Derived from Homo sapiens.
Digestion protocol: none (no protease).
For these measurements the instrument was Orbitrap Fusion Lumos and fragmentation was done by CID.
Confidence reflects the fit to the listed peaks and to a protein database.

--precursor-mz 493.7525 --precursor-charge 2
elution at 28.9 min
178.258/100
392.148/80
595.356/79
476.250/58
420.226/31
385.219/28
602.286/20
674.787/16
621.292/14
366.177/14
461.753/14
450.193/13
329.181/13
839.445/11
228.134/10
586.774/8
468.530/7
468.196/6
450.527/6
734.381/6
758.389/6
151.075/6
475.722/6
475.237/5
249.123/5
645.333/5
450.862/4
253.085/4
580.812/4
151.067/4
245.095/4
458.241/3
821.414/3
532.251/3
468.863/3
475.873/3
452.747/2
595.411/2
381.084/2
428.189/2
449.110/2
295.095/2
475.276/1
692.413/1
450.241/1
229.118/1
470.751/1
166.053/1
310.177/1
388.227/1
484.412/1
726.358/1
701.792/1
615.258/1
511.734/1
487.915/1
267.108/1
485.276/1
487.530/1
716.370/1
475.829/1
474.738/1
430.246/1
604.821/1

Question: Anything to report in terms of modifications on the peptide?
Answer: Yes, it carries oxidation on M7.

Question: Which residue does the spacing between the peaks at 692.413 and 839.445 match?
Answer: With a residue mass of 147.035, methionine (M) with oxidation matches the gap of 147.032.

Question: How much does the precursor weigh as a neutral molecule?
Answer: Result 985.490 Da; calc: (m/z − 1.00728) × 2.

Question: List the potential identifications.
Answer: VERPLPM[Oxidation]E (prob. 98%)

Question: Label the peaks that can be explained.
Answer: 392.148 y(3); 595.356 b(5); 420.226 b(7)(2+); 385.219 b(3); 602.286 y(5); 461.753 p-CH4SO(2+); 839.445 b(7); 758.389 y(6); 245.095 int. PM[Oxidation]; 295.095 y(2); 692.413 b(6); 229.118 b(2)

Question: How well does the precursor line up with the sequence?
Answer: Using the theoretical m/z of 493.7524, one obtains an error of +0.2 ppm.

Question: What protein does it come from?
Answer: Hepatoma-derived growth factor (HDGF, P51858), residues 187 to 194.

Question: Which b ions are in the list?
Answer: b2, b3, b5, b6 and b7.